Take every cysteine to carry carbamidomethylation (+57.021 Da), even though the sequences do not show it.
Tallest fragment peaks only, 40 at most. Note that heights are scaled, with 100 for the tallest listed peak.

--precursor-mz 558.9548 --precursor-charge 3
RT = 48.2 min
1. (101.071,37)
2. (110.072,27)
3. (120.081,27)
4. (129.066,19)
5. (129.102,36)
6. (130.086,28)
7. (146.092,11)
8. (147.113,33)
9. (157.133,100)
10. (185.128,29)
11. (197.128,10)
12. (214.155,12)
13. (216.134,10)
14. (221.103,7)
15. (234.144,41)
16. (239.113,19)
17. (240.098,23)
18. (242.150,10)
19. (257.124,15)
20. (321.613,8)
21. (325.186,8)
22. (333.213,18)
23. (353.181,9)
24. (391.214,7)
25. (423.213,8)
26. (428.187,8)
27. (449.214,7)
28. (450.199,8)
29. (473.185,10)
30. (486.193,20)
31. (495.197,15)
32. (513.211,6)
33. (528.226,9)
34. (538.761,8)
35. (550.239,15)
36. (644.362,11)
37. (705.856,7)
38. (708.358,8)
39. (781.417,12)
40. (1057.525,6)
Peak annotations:
y1 147.113
y2 234.144
y3 333.213
y6 708.358
y7++ 423.213
b2 185.128
y1-H2O 129.102
y1-NH3 130.086
y2-H2O 216.134
y6-CH4SO 644.362
y7-CH4SO 781.417
y7-CH4SO++ 391.214
y9-CH4SO 1057.525
a2 157.133
LQ-CO internal 214.155
LQ internal 242.150
QQ internal 257.124
HM(+15.99)LD internal 513.211
immonium Q 101.071
immonium H 110.072
immonium F 120.081
Top hit: ALQQIFEHM(+15.99)LDVSK
Confidence: 90%
Modified residues: oxidation on M9
Mass error: -1.3 ppm
Matched intensity: 69%
Backbone bonds with an ion: 6 of 13
Neutral mass: 1673.843 Da

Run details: The sample was obtained from Mus musculus. The study used heparin affinity proteomics to identify heparin-binding proteins in pancreas and plasma of normal mice and mice with caerulein-induced acute pancreatitis. This dataset covers the heparin-bound fraction of plasma from normal mice and mice with acute pancreatitis. Sample details: strain: CD1; material: plasma; extract: heparin-bound fraction; health: normal pancreas. Digestion was done with trypsin. Recorded on Q Exactive.